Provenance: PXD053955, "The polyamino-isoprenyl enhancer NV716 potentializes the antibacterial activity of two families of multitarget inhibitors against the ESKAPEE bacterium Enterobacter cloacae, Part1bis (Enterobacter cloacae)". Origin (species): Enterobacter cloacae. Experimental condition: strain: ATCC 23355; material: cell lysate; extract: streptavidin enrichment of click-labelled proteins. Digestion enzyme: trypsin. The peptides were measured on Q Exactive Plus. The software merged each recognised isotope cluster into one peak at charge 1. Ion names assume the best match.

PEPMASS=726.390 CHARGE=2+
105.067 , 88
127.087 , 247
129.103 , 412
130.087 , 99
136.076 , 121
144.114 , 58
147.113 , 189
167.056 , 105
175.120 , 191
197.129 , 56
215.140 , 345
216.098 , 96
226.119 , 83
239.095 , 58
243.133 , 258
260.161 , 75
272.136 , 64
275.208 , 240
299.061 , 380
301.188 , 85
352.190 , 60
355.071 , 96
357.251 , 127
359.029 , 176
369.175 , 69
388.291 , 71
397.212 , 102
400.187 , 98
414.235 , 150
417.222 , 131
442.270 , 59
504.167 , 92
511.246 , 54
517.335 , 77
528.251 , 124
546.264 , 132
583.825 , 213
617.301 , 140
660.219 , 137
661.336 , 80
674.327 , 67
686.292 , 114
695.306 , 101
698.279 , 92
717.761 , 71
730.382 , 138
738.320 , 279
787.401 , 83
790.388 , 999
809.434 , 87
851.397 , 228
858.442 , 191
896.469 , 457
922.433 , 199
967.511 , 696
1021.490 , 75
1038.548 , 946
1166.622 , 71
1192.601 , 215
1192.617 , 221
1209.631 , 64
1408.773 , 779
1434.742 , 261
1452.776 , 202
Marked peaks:
  147.113 y(1) +K
  275.208 y(2) +K
  388.291 y(3) +I
  517.335 y(4) +E
  809.434 y(6) +YE
  896.469 y(7) +S
  967.511 y(8) +A
  1038.548 y(9) +A
  243.133 b(2) +LE
  414.235 b(3) +K[+43.0058]
  129.103 y(1)-H2O
  130.087 y(1)-NH3
  1192.617 y(10)-NH3
  661.336 y(11)-NH3++
  397.212 b(3)-NH3
  215.140 a(2)
  136.076 immonium Y
Interpretation: LEK[+43.0058]AASYEEIKK (prob. 85%)
Modified residues: carbamylation on K3
Molecular formula: C64H106N16O22
Monoisotopic mass: 1450.7668 Da
Intensity explained: 38%
Bonds covered: 9 of 11
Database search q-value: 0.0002
Observed mass: 1450.765 Da
Stretches of unproven order: L1-E2, Y7-E8